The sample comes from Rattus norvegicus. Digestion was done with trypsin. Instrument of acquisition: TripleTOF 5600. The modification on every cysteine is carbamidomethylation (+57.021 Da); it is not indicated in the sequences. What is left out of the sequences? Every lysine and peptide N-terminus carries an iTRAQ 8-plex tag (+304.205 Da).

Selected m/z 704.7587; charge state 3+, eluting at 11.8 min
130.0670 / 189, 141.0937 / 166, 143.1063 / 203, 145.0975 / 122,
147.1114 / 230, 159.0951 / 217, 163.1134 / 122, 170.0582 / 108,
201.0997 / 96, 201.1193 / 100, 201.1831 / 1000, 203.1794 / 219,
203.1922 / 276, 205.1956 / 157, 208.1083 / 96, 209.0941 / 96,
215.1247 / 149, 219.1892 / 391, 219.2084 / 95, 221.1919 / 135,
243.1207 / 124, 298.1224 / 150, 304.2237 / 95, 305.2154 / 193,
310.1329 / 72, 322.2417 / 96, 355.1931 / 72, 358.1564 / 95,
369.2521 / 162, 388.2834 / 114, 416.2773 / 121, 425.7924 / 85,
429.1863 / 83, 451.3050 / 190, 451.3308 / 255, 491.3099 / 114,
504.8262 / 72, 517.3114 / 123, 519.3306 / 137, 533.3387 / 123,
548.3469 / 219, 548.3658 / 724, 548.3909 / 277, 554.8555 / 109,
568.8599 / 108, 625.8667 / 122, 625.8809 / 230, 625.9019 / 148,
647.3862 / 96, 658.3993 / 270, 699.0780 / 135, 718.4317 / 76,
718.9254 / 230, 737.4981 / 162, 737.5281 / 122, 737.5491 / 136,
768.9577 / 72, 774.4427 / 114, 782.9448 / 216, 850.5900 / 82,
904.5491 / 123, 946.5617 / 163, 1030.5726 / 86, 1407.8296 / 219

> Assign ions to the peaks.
{"548.37": "y2", "737.50": "b1", "369.25": "b1^2", "850.59": "b2", "425.79": "b2^2", "504.83": "b4^2", "533.34": "b5^2", "568.86": "b6^2", "625.88": "b7^2", "718.93": "b8^2", "782.94": "b9^2", "774.44": "b9-NH3^2", "699.08": "prec-NH3^3"}

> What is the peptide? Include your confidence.
KLTGGANWQPK
Reliability: 0.99

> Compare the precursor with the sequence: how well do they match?
The deviation from the calculated m/z of 704.7613 is -3.6 ppm.

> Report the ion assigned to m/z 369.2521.
Peak m/z 369.2521 -> b1^2: the first residue (K), charge 2+.

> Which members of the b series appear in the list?
b1, b2, b4, b5, b6, b7, b8 and b9.

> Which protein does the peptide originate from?
Clathrin coat assembly protein AP180 (Snap91, Q05140), residues 800 to 810.